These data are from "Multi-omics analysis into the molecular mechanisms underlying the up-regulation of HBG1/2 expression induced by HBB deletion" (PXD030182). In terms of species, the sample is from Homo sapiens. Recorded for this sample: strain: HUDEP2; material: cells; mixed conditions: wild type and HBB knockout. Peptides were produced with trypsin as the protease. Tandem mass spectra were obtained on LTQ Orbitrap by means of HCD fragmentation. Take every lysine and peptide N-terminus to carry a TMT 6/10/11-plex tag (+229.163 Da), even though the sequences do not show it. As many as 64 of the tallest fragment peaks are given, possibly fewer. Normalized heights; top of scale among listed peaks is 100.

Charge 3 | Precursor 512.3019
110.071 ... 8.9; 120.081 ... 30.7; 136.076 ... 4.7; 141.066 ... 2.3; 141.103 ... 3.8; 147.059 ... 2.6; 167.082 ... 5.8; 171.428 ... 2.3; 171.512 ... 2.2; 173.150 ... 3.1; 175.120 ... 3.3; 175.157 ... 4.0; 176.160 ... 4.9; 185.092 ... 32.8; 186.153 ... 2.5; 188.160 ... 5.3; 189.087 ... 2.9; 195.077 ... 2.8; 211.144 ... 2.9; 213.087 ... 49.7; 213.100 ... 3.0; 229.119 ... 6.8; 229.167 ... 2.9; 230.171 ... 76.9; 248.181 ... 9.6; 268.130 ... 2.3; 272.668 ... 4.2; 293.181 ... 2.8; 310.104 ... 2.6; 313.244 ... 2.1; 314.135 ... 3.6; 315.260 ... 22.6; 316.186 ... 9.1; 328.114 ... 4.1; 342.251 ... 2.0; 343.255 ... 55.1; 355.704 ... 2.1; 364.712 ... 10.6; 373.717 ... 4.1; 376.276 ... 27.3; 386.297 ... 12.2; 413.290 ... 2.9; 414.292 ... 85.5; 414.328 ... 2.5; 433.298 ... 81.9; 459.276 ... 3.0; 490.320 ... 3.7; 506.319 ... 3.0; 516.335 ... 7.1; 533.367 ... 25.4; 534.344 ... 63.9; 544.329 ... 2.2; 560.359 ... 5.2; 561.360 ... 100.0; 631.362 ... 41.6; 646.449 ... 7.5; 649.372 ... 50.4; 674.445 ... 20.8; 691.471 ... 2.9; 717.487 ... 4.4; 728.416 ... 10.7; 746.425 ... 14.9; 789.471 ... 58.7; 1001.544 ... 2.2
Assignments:
120.081 imm F
185.092 int(DP-CO)
213.087 int(DP)
229.119 int(LD)
230.171 whole tag
314.135 int(PDT)
315.260 a1
316.186 y4-H2O++
328.114 int(DPD)
343.255 b1
364.712 y5-H2O++
373.717 y5++
376.276 y1
386.297 a2
414.292 b2
433.298 y2
516.335 y3-H2O
533.367 a3
534.344 y3
561.360 b3
631.362 y4-H2O
646.449 a4
649.372 y4
674.445 b4
728.416 y5-H2O
746.425 y5
789.471 b5
1001.544 b7
Match: LAFLDPDTGK
Chance of being right: 0.99
Mods: only the fixed ones | Chemical formula: C65[13C]8H117N13[15N]2O20 | Theoretical neutral mass: 1533.8808 Da | Error: +2.0 ppm | Bond coverage: 9 of 9 | Source protein: PH-interacting protein (PHIP, Q8WWQ0) | Location: 1023-1032 | Taxon: Homo sapiens | Precursor neutral mass: 1533.884 Da | Order taken from the database: none